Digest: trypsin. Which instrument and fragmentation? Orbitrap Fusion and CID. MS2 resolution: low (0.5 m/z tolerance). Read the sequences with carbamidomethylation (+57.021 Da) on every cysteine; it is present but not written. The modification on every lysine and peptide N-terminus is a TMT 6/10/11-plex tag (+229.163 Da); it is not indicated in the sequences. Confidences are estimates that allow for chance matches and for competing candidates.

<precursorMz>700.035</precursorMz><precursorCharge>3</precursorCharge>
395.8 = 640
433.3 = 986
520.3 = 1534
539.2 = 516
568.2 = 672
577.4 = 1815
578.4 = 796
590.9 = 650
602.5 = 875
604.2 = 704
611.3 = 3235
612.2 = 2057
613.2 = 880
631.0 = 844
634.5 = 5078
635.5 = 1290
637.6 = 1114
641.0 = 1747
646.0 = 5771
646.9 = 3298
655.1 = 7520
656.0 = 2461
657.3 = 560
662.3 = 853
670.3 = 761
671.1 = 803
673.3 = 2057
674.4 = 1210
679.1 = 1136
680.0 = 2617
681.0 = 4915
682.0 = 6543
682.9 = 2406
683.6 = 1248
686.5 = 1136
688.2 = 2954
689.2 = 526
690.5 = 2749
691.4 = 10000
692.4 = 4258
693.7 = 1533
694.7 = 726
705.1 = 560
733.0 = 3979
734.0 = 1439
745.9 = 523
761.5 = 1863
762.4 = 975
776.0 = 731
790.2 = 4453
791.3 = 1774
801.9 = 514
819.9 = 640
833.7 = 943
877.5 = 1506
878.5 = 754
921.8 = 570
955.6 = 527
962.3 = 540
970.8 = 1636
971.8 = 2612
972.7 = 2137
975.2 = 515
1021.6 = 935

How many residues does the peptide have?
The peptide has 19 residues.

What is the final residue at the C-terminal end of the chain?
Lysine (K)

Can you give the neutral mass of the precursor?
2097.083 Da; that is (m/z − 1.00728) times 3.

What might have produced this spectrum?
RTNSTGGSSGSSVGGGSGK, probability 99%

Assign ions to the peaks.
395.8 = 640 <unassigned>
433.3 = 986 <y2>
520.3 = 1534 <y3>
539.2 = 516 <unassigned>
568.2 = 672 <unassigned>
577.4 = 1815 <y4>
578.4 = 796 <y4 M+1>
590.9 = 650 <unassigned>
602.5 = 875 <b11-18^2+>
604.2 = 704 <unassigned>
611.3 = 3235 <b11^2+>
612.2 = 2057 <unassigned>
613.2 = 880 <unassigned>
631.0 = 844 <unassigned>
634.5 = 5078 <y5>
635.5 = 1290 <y5 M+1>
637.6 = 1114 <unassigned>
641.0 = 1747 <unassigned>
646.0 = 5771 <b12-18^2+>
646.9 = 3298 <unassigned>
655.1 = 7520 <b12^2+>
656.0 = 2461 <unassigned>
657.3 = 560 <unassigned>
662.3 = 853 <unassigned>
670.3 = 761 <unassigned>
671.1 = 803 <unassigned>
673.3 = 2057 <y6-18>
674.4 = 1210 <unassigned>
679.1 = 1136 <unassigned>
680.0 = 2617 <unassigned>
681.0 = 4915 <unassigned>
682.0 = 6543 <unassigned>
682.9 = 2406 <unassigned>
683.6 = 1248 <unassigned>
686.5 = 1136 <unassigned>
688.2 = 2954 <unassigned>
689.2 = 526 <unassigned>
690.5 = 2749 <unassigned>
691.4 = 10000 <y6>
692.4 = 4258 <y6 M+1>
693.7 = 1533 <unassigned>
694.7 = 726 <unassigned>
705.1 = 560 <unassigned>
733.0 = 3979 <b14^2+>
734.0 = 1439 <unassigned>
745.9 = 523 <unassigned>
761.5 = 1863 <b15^2+ or a5>
762.4 = 975 <unassigned>
776.0 = 731 <unassigned>
790.2 = 4453 <b16^2+ or y7>
791.3 = 1774 <unassigned>
801.9 = 514 <unassigned>
819.9 = 640 <unassigned>
833.7 = 943 <b17^2+>
877.5 = 1506 <y8>
878.5 = 754 <y8 M+1>
921.8 = 570 <unassigned>
955.6 = 527 <unassigned>
962.3 = 540 <unassigned>
970.8 = 1636 <unassigned>
971.8 = 2612 <unassigned>
972.7 = 2137 <unassigned>
975.2 = 515 <unassigned>
1021.6 = 935 <y10>

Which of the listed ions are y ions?
y2, y3, y4, y5, y6, y8 and y10.